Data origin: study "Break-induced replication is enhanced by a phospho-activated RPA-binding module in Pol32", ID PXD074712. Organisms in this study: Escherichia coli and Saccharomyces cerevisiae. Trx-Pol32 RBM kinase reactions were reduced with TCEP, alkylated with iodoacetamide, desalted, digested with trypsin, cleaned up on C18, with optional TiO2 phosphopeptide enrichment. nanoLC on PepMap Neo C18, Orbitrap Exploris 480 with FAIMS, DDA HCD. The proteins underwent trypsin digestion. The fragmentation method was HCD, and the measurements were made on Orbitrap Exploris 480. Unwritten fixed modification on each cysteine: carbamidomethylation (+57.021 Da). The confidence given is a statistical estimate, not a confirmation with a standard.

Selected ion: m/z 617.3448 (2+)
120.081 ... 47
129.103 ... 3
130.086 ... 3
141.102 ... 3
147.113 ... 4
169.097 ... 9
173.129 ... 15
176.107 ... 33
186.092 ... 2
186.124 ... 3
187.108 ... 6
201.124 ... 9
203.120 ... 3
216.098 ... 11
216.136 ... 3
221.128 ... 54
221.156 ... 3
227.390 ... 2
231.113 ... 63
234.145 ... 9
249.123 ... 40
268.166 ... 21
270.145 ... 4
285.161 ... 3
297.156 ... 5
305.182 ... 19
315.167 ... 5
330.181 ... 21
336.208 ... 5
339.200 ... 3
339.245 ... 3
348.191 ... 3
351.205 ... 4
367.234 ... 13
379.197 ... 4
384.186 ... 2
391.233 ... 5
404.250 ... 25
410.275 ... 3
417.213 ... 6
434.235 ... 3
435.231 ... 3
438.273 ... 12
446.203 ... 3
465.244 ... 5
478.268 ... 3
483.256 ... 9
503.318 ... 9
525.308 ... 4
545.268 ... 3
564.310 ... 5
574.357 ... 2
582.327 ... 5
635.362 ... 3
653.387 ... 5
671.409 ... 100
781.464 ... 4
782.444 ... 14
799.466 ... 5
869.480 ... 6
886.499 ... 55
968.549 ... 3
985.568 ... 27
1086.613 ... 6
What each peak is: 147.11 is y(1) +K; 234.15 is y(2) +S; 305.18 is y(3) +A; 404.25 is y(4) +V; 503.32 is y(5) +V; 574.36 is y(6) +A; 671.41 is y(7) +P; 336.21 is y(7) 2+; 799.47 is y(8) +Q; 886.50 is y(9) +S; 985.57 is y(10) +V; 1086.61 is y(11) +T; 249.12 is b(2) +FT; 348.19 is b(3) +V; 129.10 is y(1)-H2O; 130.09 is y(1)-NH3; 216.14 is y(2)-H2O; 782.44 is y(8)-NH3; 391.23 is y(8)-H2O 2+; 869.48 is y(9)-NH3; 968.55 is y(10)-NH3; 231.11 is b(2)-H2O; 330.18 is b(3)-H2O; 417.21 is b(4)-H2O; 545.27 is b(5)-H2O; 221.13 is a(2); 141.10 is int. PA-CO; 169.10 is int. PA; 173.13 is int. TV-CO; 187.11 is int. VS; 201.12 is int. TV; 216.10 is int. SQ; 268.17 is int. PAV; 297.16 is int. QPA; 315.17 is int. VSQ; 367.23 is int. PAVV; 384.19 is int. SQPA; 438.27 is int. PAVVA; 120.08 is imm. F
Potential peptides:
1. FTVSQPAVVASK | firm
Formula: C56H92N14O17 | Precursor error: -1.2 ppm | Intensity explained: 84% | Backbone bonds with an ion: 11 of 11 | From protein: Uncharacterized protein YLR407W (YLR407W, Q06070) | Cleavage: one end was not made by the enzyme